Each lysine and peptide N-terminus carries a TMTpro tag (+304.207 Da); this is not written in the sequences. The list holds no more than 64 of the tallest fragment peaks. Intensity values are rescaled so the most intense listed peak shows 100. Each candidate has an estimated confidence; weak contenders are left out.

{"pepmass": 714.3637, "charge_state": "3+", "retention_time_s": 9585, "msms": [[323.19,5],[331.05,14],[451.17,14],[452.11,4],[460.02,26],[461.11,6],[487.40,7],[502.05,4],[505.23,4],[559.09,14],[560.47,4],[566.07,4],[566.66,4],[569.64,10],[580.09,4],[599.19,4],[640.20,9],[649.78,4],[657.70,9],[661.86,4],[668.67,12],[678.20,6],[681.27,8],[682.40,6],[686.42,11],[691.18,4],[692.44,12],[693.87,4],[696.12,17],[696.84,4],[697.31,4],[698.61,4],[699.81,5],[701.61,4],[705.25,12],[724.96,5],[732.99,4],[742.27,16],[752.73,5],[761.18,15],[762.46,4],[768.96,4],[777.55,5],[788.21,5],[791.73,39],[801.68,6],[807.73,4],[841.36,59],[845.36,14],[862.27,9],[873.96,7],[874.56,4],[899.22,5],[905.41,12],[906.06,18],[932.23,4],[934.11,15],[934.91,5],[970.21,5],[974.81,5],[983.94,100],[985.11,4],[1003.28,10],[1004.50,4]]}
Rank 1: LEDVLEEM(ox)GM(ox)VVEGVR (confidence 99%)
Formula: C84[13C]7H154N20[15N]2O32S2
Precursor error: -1.1 ppm
Share of listed intensity explained: 58%
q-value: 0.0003
Identified fragments: 331.05: y3; 460.02: y4; 559.09: y5; 862.27: y8; 505.23: y9++; 569.64: y10++; 761.18: b4; 1003.28: b6; 668.67: b9++; 742.27: b10++; 791.73: b11++; 841.36: b12++; 906.06: b13++; 934.11: b14++; 983.94: b15++; 788.21: y7-NH3; 640.20: b8++ or y6-H2O; 461.11: y4 M+1

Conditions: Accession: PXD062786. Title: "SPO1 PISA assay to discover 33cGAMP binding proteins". Source species: Bacillus phage SPO1. Experimental condition: material: phage-infected cell lysate; extract: soluble protein after heat treatment (PISA); multiplexed conditions: buffer control, 3′3′-cGAMP 200 µM, 3′3′-cGG 200 µM; heat gradient 48–58 °C. Protein cleavage by trypsin. Acquisition details: instrument Orbitrap Eclipse, fragmentation CID. Fragments were measured at unit resolution, so match them within 0.5 m/z.